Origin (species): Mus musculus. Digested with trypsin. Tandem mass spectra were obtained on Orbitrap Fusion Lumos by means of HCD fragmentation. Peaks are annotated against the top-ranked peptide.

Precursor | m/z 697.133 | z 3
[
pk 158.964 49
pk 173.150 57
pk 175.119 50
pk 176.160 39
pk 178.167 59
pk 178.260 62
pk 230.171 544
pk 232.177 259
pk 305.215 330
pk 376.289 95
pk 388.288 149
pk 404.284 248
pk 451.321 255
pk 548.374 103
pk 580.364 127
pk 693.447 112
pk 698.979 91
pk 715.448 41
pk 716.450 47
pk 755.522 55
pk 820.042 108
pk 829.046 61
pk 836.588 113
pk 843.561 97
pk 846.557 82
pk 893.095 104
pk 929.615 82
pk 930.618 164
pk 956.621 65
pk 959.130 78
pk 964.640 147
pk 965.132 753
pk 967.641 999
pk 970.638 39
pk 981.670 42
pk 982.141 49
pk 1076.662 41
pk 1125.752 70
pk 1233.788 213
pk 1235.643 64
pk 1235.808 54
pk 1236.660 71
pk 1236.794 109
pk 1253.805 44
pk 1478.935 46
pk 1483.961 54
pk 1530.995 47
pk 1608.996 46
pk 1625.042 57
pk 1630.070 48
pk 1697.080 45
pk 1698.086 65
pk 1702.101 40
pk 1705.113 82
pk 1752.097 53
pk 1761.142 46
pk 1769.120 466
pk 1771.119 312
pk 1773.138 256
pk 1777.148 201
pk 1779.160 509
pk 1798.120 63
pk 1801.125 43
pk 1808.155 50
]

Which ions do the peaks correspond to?
y1 +K[+304.2071] (451.321); y2 +E (580.364); y3 +L (693.447); y4 +K[+304.2071] (1125.752); y5 +Q (1253.805); y6++ +K[+304.2071] (843.561); b1 +[+304.2071]-V (404.284); b2 +K[+304.2071] (836.588); b3 +Q (964.640); b4++ +K[+304.2071] (698.979); b5++ +L (755.522); b6++ +E (820.042); y5-H2O (1235.808); y5-NH3 (1236.794); a1 (376.289); cleaved tag (305.215)

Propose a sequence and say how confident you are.
[+304.2071]-VK[+304.2071]QK[+304.2071]LEK[+304.2071]
Reliability: very strong

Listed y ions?
y1, y2, y3, y4, y5 and y6.